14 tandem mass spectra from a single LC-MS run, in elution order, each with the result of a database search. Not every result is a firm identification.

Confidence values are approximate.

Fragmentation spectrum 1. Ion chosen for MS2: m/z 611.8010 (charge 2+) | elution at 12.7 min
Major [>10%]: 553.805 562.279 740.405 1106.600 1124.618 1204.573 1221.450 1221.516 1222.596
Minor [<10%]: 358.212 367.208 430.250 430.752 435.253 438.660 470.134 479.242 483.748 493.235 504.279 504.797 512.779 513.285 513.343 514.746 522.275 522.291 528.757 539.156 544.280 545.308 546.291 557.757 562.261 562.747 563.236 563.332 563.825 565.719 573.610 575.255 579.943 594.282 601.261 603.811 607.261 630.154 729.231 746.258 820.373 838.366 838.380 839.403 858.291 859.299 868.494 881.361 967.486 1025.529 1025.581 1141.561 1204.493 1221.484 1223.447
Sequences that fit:
1) QQKPTLS(ph)GQR | 0.40
2) QQKPT(ph)LSGQR | 0.15
Measured neutral mass: 1221.587 Da
Annotated peaks for the leading candidate:
m/z 367.208: b(3)-H2O
m/z 483.748: y(8)++
m/z 740.405: y(7)-H3PO4
m/z 820.373: y(7)-H2O
m/z 838.380: y(7)
m/z 868.494: y(8)-H3PO4
m/z 1222.596: precursor

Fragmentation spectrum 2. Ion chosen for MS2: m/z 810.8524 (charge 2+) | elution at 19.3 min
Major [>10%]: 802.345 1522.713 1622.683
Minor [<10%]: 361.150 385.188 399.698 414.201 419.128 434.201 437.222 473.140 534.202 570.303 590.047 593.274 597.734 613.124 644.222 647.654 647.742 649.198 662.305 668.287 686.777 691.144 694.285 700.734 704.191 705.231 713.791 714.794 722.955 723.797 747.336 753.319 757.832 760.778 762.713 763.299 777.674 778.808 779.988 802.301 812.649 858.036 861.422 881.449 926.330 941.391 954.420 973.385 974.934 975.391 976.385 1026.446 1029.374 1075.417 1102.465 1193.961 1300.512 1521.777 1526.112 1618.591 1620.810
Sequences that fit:
1) ASSRVS(ph)GSFPEDSSK | 0.35
2) ASS(ph)RVSGSFPEDSSK | 0.25
3) AS(ph)SRVSGSFPEDSSK | 0.20
4) ASSRVSGS(ph)FPEDSSK | 0.10
Protein: Syntaxin-7 (STX7, O15400) | Species: Homo sapiens | Measured neutral mass: 1619.690 Da
Annotated peaks for the leading candidate:
m/z 385.188: b(4)-NH3
m/z 570.303: b(6)-H3PO4
m/z 662.305: y(6)
m/z 668.287: b(6)
m/z 694.285: b(13)++
m/z 802.345: precursor-NH3++
m/z 861.422: b(9)-H3PO4
m/z 941.391: b(9)-H2O
m/z 1300.512: b(12)

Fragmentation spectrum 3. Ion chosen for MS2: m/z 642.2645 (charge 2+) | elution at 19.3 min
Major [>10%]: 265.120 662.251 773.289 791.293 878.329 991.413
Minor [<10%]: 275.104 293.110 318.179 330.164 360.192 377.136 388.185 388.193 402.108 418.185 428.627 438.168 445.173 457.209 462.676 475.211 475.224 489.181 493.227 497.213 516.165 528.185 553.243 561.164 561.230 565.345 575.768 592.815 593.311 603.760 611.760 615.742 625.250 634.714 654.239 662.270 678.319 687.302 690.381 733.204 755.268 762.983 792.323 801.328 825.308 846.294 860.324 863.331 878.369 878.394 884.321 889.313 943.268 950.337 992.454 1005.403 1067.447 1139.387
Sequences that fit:
1) EYLSETY(ph)GNK | 0.99
Bonds covered: 5 of 9 | Protein: Transcription factor EB (TFEB, P19484) | Species: Homo sapiens | Measured neutral mass: 1282.514 Da
Annotated peaks:
m/z 265.120: a(2)
m/z 275.104: b(2)-H2O
m/z 293.110: b(2)
m/z 318.179: y(3)
m/z 330.164: internal-LSE
m/z 388.185: b(3)-H2O
m/z 402.108: internal-TY(ph)G
m/z 475.224: b(4)-H2O
m/z 493.227: b(4)
m/z 662.251: y(5)
m/z 773.289: y(6)-H2O
m/z 791.293: y(6)
m/z 860.324: y(7)-H2O
m/z 878.329: y(7)
m/z 991.413: y(8)

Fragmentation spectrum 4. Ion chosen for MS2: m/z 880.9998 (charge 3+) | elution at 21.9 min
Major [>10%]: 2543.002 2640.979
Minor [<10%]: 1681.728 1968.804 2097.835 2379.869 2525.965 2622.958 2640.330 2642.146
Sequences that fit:
1) FNDS(ph)EGDDTEETEDY(ph)RQFRK | 0.45
2) FNDS(ph)EGDDTEET(ph)EDYRQFRK | 0.05
3) FNDS(ph)EGDDT(ph)EETEDYRQFRK | 0.05
Measured neutral mass: 2639.978 Da
Annotated peaks for the leading candidate:
m/z 1681.728: y(12)
m/z 1968.804: y(15)
m/z 2097.835: y(16)
m/z 2379.869: y(18)
m/z 2640.979: precursor

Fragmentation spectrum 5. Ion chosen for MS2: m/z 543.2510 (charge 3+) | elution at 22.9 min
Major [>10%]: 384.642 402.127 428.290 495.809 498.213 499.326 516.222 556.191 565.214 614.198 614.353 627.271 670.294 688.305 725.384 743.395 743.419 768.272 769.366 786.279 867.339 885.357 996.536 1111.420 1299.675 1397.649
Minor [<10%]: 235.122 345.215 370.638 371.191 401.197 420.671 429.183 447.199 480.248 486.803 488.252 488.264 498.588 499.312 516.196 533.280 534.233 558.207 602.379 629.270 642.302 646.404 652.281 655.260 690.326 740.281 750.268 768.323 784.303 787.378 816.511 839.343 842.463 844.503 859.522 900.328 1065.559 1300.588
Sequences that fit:
1) ETPHS(ph)PGVEDAPIAK | 0.65
2) ET(ph)PHSPGVEDAPIAK | 0.30
Protein: LIM domain and actin-binding protein 1 (LIMA1, Q9UHB6) | Species: Homo sapiens | Measured neutral mass: 1626.731 Da
Annotated peaks for the leading candidate:
m/z 235.122: internal-PH
m/z 384.642: b(7)-H2O++
m/z 428.290: y(4)
m/z 447.199: b(4)-H2O
m/z 499.326: y(5)
m/z 516.222: b(10)-H3PO4++
m/z 533.280: y(11)-H3PO4++
m/z 534.233: b(5)-H3PO4
m/z 556.191: internal-PHS(ph)PG
m/z 565.214: b(10)++
m/z 614.198: b(5)-H2O
m/z 614.353: y(6)
m/z 655.260: internal-PHS(ph)PGV
m/z 688.305: b(7)-H3PO4
m/z 690.326: y(13)-H2O++
m/z 725.384: y(7)-H2O
m/z 743.395: y(7)
m/z 768.272: b(7)-H2O
m/z 786.279: b(7)
m/z 787.378: b(8)-H3PO4
m/z 842.463: y(8)
m/z 867.339: b(8)-H2O
m/z 885.357: b(8)
m/z 996.536: y(10)
m/z 1065.559: y(11)-H3PO4
m/z 1111.420: b(10)-H2O
m/z 1299.675: y(13)-H3PO4
m/z 1300.588: y(12)
m/z 1397.649: y(13)

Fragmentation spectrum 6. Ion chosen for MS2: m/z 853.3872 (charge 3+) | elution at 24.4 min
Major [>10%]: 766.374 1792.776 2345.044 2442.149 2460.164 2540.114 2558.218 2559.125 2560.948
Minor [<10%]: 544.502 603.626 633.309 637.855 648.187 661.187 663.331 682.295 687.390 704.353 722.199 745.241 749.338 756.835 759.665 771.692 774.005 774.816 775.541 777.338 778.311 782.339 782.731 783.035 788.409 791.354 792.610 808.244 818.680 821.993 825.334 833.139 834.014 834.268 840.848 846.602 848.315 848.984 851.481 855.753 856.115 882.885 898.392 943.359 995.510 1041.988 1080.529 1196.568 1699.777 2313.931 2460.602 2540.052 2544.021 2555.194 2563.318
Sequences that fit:
1) VNPHKVS(ph)PASS(ph)VDSNIPSSQGYK | 0.30
2) VNPHKVS(ph)PAS(ph)SVDSNIPSSQGYK | 0.25
3) VNPHKVSPAS(ph)S(ph)VDSNIPSSQGYK | 0.05
Measured neutral mass: 2557.140 Da
Annotated peaks for the leading candidate:
m/z 633.309: b(12)-H3PO4++
m/z 682.295: b(12)++
m/z 749.338: y(7)-NH3
m/z 766.374: y(7)
m/z 774.816: b(14)-NH3++
m/z 791.354: b(15)-H3PO4++
m/z 1080.529: y(10)
m/z 1792.776: b(16)
m/z 2345.044: y(21)

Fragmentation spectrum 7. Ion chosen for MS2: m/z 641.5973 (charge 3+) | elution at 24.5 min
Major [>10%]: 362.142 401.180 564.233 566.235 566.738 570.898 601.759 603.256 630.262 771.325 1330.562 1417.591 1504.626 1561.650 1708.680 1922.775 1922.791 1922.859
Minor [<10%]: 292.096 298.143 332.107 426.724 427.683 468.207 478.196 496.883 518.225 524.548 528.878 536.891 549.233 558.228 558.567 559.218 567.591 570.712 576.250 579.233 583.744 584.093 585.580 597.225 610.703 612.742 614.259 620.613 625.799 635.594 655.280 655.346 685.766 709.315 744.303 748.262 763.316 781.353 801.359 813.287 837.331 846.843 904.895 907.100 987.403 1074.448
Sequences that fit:
1) DVM(ox)GSSAGAGSGEFHVY(ph)R | 0.99
Bonds covered: 12 of 17 | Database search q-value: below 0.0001 | Protein: PRKR-interacting protein 1 (PRKRIP1, Q9H875) | Species: Homo sapiens | Measured neutral mass: 1921.770 Da
Annotated peaks:
m/z 292.096: internal-M(ox)GS
m/z 298.143: b(3)-CH4SO
m/z 362.142: b(3)
m/z 401.180: y(5)++
m/z 566.235: y(9)++
m/z 566.738: y(9)++ isotope
m/z 601.759: y(10)++
m/z 603.256: y(17)+++
m/z 630.262: y(11)++
m/z 635.594: precursor-H2O+++
m/z 744.303: b(16)-H2O++
m/z 801.359: y(5)
m/z 987.403: y(7)
m/z 1074.448: y(8)
m/z 1330.562: y(12)
m/z 1417.591: y(13)
m/z 1504.626: y(14)
m/z 1561.650: y(15)
m/z 1708.680: y(16)
m/z 1922.775: precursor

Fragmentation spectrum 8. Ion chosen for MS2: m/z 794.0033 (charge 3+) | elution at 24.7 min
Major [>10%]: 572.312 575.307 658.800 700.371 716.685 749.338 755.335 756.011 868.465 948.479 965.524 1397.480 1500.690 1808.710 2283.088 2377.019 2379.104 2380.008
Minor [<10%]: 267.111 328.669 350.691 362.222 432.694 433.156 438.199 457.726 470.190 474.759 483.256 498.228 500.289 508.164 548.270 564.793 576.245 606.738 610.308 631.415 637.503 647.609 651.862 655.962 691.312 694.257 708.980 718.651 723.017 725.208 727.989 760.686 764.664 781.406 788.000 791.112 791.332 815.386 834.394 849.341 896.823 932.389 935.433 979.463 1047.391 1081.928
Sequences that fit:
1) EHYPVSS(ph)PSS(ph)PSPPAQPGGVSR | 0.35
2) EHY(ph)PVSSPSS(ph)PSPPAQPGGVSR | 0.15
3) EHYPVS(ph)SPSS(ph)PSPPAQPGGVSR | 0.15
Measured neutral mass: 2378.988 Da
Annotated peaks for the leading candidate:
m/z 267.111: b(2)
m/z 350.691: y(7)++
m/z 483.256: y(10)++
m/z 572.312: y(6)
m/z 575.307: y(12)++
m/z 658.800: y(13)++
m/z 700.371: y(7)
m/z 788.000: precursor-H2O+++
m/z 868.465: y(9)
m/z 948.479: y(10)-NH3
m/z 965.524: y(10)
m/z 1397.480: b(12)-H2O
m/z 1500.690: y(15)
m/z 1808.710: b(16)
m/z 2380.008: precursor

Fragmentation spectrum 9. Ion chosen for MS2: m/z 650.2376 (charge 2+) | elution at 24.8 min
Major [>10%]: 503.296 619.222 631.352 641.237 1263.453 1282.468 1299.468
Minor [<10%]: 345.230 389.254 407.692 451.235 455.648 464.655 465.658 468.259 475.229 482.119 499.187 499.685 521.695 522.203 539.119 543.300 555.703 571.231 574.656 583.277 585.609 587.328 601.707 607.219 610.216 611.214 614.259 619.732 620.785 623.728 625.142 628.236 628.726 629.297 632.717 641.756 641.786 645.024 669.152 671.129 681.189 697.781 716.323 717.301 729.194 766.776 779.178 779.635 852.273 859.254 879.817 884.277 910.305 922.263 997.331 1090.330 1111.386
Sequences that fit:
1) TTGTSS(ph)GGSGAT(ph)R | 0.20
2) TTGTSS(ph)GGS(ph)GATR | 0.15
3) TTGTS(ph)SGGSGAT(ph)R | 0.10
4) TTGTS(ph)SGGS(ph)GATR | 0.10
Measured neutral mass: 1298.461 Da
Annotated peaks for the leading candidate:
m/z 571.231: y(5)
m/z 611.214: y(6)-NH3
m/z 628.236: y(6)
m/z 641.237: precursor-H2O++
m/z 852.273: y(8)
m/z 922.263: y(9)-NH3
m/z 1299.468: precursor

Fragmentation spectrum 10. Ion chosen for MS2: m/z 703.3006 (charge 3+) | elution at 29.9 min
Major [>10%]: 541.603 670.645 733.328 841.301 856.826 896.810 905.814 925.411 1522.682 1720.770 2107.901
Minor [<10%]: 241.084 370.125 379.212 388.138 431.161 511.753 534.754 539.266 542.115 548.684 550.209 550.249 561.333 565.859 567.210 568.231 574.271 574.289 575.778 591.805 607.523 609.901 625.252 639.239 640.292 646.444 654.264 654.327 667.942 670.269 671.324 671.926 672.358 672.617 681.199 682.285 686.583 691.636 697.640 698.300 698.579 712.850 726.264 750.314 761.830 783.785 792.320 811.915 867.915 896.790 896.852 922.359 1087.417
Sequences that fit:
1) EEEPTGWEEPS(ph)PESIRR | 0.75
2) EEEPTGWEEPSPES(ph)IRR | 0.15
Protein: Trinucleotide repeat-containing gene 6A protein (TNRC6A, Q8NDV7) | Species: Homo sapiens | Measured neutral mass: 2106.880 Da
Annotated peaks for the leading candidate:
m/z 241.084: b(2)-H2O
m/z 370.125: b(3)-H2O
m/z 379.212: y(6)++
m/z 388.138: b(3)
m/z 568.231: b(5)-H2O
m/z 625.252: b(6)-H2O
m/z 640.292: y(10)++
m/z 670.645: precursor-H3PO4+++
m/z 697.640: precursor-NH3+++
m/z 712.850: y(12)-H3PO4++
m/z 733.328: y(11)++
m/z 761.830: y(12)++
m/z 811.915: y(14)-H3PO4++
m/z 925.411: y(15)++
m/z 1087.417: b(9)
m/z 1522.682: y(12)
m/z 1720.770: y(14)
m/z 2107.901: precursor

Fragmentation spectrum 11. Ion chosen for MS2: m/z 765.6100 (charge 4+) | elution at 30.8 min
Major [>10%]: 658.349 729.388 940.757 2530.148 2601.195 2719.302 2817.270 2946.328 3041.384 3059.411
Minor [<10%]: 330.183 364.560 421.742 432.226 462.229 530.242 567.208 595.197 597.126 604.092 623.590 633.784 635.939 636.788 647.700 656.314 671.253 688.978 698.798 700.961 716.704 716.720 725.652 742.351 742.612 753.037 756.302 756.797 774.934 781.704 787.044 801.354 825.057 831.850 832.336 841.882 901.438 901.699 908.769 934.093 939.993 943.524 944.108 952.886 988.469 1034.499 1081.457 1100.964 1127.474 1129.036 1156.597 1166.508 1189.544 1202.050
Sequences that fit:
1) LEDTAGDTGHSS(ph)LEAPRSPDTLAPVASER | 0.50
2) LEDTAGDTGHS(ph)SLEAPRSPDTLAPVASER | 0.25
3) LEDTAGDTGHSSLEAPRS(ph)PDTLAPVASER | 0.20
Protein: CBP80/20-dependent translation initiation factor (CTIF, O43310) | Species: Homo sapiens | Measured neutral mass: 3058.411 Da
Annotated peaks for the leading candidate:
m/z 421.742: y(8)++
m/z 462.229: y(4)
m/z 530.242: b(5)
m/z 633.784: b(13)-H3PO4++
m/z 658.349: y(6)
m/z 729.388: y(7)
m/z 753.037: y(21)+++
m/z 801.354: b(23)+++
m/z 825.057: y(23)+++
m/z 943.524: y(9)
m/z 952.886: b(18)++
m/z 988.469: y(18)++
m/z 1100.964: b(21)-NH3++
m/z 1129.036: y(21)++
m/z 2530.148: y(24)
m/z 2601.195: y(25)
m/z 2719.302: y(27)-H3PO4
m/z 2817.270: y(27)
m/z 2946.328: y(28)
m/z 3059.411: precursor

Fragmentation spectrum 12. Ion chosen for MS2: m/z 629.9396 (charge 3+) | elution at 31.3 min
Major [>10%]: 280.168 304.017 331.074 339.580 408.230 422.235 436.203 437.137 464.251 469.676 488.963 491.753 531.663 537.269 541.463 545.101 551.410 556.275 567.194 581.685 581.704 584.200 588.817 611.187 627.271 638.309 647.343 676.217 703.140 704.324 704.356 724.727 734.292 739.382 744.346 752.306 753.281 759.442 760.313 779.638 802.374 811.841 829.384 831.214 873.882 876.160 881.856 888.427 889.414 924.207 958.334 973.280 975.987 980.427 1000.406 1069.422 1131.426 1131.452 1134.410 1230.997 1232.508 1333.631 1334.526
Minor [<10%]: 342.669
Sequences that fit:
1) TEPINTTY(ph)SYTDFQK | 0.90
Bonds covered: 6 of 14 | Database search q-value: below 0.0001 | Protein: DDB1- and CUL4-associated factor 16 (DCAF16, Q9NXF7) | Species: Homo sapiens | Measured neutral mass: 1886.797 Da
Annotated peaks:
m/z 422.235: y(3)
m/z 436.203: y(7)-NH3++
m/z 537.269: y(4)
m/z 638.309: y(5)
m/z 888.427: y(7)
m/z 1000.406: b(8)
m/z 1069.422: b(9)-H2O
m/z 1131.452: y(8)
m/z 1232.508: y(9)
m/z 1334.526: b(11)-NH3

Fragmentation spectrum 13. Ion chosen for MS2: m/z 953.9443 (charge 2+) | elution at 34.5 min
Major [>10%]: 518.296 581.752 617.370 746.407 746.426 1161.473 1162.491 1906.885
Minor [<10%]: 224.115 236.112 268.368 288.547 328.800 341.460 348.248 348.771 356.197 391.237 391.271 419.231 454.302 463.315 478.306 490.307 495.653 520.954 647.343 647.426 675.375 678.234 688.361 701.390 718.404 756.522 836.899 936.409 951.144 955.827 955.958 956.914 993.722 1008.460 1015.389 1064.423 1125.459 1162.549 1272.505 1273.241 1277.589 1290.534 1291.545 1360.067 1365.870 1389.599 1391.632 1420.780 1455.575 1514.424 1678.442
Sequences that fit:
1) YAALVVEPTSDGNY(ph)VTK | 0.80
2) YAALVVEPTSDGNYVT(ph)K | 0.05
Protein: DNA polymerase alpha catalytic subunit (POLA1, P09884) | Species: Homo sapiens | Measured neutral mass: 1905.874 Da
Annotated peaks for the leading candidate:
m/z 391.237: a(4)
m/z 419.231: b(4)
m/z 490.307: a(5)
m/z 518.296: b(5)
m/z 617.370: b(6)
m/z 746.407: b(7)
m/z 836.899: y(15)++
m/z 1064.423: y(9)
m/z 1161.473: y(10)
m/z 1272.505: y(11)-H2O
m/z 1290.534: y(11)
m/z 1291.545: y(11) isotope
m/z 1389.599: y(12)
m/z 1906.885: precursor

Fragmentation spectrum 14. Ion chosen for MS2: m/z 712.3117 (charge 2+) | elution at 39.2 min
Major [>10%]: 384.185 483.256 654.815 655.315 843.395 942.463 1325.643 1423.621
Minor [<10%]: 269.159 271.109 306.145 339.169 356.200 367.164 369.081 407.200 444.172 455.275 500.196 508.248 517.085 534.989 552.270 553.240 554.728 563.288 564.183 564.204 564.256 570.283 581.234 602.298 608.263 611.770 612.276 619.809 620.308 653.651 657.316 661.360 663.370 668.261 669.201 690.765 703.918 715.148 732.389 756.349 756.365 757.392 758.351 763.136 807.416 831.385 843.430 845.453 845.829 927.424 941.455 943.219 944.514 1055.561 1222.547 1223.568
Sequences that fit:
1) SNS(ph)LVSTFTMEK | 0.95
Bonds covered: 8 of 11 | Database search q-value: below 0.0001 | Protein: Pleckstrin homology domain-containing family A member 1 (PLEKHA1, Q9HB21) | Species: Homo sapiens | Measured neutral mass: 1422.609 Da
Annotated peaks:
m/z 369.081: b(3)
m/z 384.185: b(4)-H3PO4
m/z 407.200: y(3)
m/z 483.256: b(5)-H3PO4
m/z 508.248: y(4)
m/z 553.240: a(5)
m/z 564.204: b(5)-NH3
m/z 570.283: b(6)-H3PO4
m/z 581.234: b(5)
m/z 611.770: y(10)++
m/z 612.276: y(10)++ isotope
m/z 619.809: y(11)-H3PO4++
m/z 620.308: y(11)-H3PO4++ isotope
m/z 655.315: y(5)
m/z 668.261: b(6)
m/z 756.365: y(6)
m/z 843.395: y(7)
m/z 942.463: y(8)
m/z 1055.561: y(9)
m/z 1222.547: y(10)
m/z 1423.621: precursor

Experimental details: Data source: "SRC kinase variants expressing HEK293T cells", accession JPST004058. Taxon: Homo sapiens. HEK293T cells expressing GFP-fused SRC kinase domain variants were compared with GFP-only control cells. Phosphopeptides were enriched and analysed by phosphoproteomics to study the effects of the variants. Proteolysis was carried out with trypsin.